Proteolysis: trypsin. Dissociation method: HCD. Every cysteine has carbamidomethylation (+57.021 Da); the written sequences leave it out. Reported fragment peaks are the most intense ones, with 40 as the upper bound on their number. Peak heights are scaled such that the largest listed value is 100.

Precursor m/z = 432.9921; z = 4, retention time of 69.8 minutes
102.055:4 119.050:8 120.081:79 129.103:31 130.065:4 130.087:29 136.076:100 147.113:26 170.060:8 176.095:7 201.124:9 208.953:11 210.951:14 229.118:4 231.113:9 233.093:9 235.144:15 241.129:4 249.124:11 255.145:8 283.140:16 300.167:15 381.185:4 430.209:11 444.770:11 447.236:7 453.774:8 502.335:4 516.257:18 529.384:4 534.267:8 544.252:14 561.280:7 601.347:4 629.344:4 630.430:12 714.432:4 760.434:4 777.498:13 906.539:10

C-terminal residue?
K, that is, lysine.

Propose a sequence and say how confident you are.
1. KGNFNYVEFTRILK, probability 99%

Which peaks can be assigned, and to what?
m/z 147.113: y1
m/z 529.384: y4
m/z 630.430: y5
m/z 777.498: y6
m/z 906.539: y7
m/z 453.774: y7++
m/z 300.167: b3
m/z 447.236: b4
m/z 561.280: b5
m/z 129.103: y1-H2O
m/z 130.087: y1-NH3
m/z 444.770: y7-H2O++
m/z 283.140: b3-NH3
m/z 430.209: b4-NH3
m/z 544.252: b5-NH3
m/z 201.124: int(VE-CO)
m/z 229.118: int(VE)
m/z 231.113: int(FT-H2O)
m/z 249.124: int(FT)
m/z 534.267: int(EFTR)
m/z 102.055: Imm-E
m/z 120.081: Imm-F
m/z 136.076: Imm-Y

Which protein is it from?
Myosin regulatory light polypeptide 9 (Myl9, Q9CQ19), residues 151 to 164.

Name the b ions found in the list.
b3, b4 and b5.